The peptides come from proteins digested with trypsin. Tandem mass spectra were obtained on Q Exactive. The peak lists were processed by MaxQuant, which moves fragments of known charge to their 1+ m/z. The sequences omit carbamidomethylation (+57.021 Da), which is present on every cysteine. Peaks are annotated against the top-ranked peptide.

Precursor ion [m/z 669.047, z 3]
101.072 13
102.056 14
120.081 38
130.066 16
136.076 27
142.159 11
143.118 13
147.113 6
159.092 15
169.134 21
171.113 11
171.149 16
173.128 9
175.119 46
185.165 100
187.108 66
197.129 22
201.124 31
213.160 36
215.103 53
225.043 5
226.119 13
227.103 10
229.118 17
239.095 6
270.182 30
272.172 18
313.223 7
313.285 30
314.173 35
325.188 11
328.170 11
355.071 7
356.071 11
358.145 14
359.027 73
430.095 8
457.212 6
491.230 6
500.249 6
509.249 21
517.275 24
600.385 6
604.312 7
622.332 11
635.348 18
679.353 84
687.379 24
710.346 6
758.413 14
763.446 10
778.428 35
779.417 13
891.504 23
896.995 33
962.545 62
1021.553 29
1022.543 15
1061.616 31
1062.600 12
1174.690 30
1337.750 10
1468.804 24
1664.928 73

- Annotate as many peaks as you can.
  101.072 imm Q | 136.076 imm Y | 175.119 y1 | 185.165 a2 | 213.160 b2 | 226.119 int GAP | 270.182 b3 | 272.172 y2 | 325.188 int VGAP | 328.170 int PVM | 491.230 int PVMY | 600.385 y5 | 763.446 y6 | 891.504 y7 | 896.995 y16++ | 962.545 y8 | 1061.616 y9 | 1174.690 y10 | 1337.750 y11 | 1468.804 y12 | 1664.928 y14

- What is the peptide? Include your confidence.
  LVGAPVMYLVAQYVTKPR
Est. probability: 99%